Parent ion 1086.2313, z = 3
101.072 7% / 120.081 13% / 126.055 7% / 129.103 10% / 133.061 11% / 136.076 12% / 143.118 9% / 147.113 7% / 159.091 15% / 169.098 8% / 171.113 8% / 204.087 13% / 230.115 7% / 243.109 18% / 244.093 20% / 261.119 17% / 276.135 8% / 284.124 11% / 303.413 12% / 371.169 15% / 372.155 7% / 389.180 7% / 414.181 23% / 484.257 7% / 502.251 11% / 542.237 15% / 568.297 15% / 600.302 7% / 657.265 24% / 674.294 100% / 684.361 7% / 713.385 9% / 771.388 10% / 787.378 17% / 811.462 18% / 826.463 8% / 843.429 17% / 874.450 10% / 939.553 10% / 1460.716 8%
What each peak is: 101.072 = Q immonium | 133.061 = y1 | 136.076 = Y immonium | 143.118 = a2 | 159.091 = W immonium | 171.113 = b2 | 243.109 = y2-H2O | 244.093 = y2-NH3 | 261.119 = y2 | 371.169 = y3-H2O | 372.155 = y3-NH3 | 389.180 = y3 | 414.181 = internal PGMQ | 484.257 = internal PSWI | 542.237 = internal PGMQQ | 600.302 = b6 | 657.265 = y6-NH3 | 674.294 = y6 | 713.385 = b7 | 787.378 = y7 | 826.463 = b8 | 939.553 = b9
Proposed peptides:
1. AVDQSVLLLKPESELSPSWIYNLPGMQQN (90%)
Calculated monoisotopic mass: 3255.6486 Da; Precursor error: +7.2 ppm; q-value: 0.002; Protein: Murinoglobulin-1 (Mug1, P28665); Residues: 591-619; Protein's organism: Mus musculus; Precursor neutral mass: 3255.672 Da; Peptide ends: one end was not made by the enzyme; Residues the ladder does not order: A1-V2, D3-V6, K10-N22, P24-M26

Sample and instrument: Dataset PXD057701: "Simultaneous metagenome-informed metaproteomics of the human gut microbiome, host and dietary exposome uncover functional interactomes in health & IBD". Organisms in this study: Homo sapiens and Mus musculus. The digestion used trypsin. Fragmentation was carried out by HCD.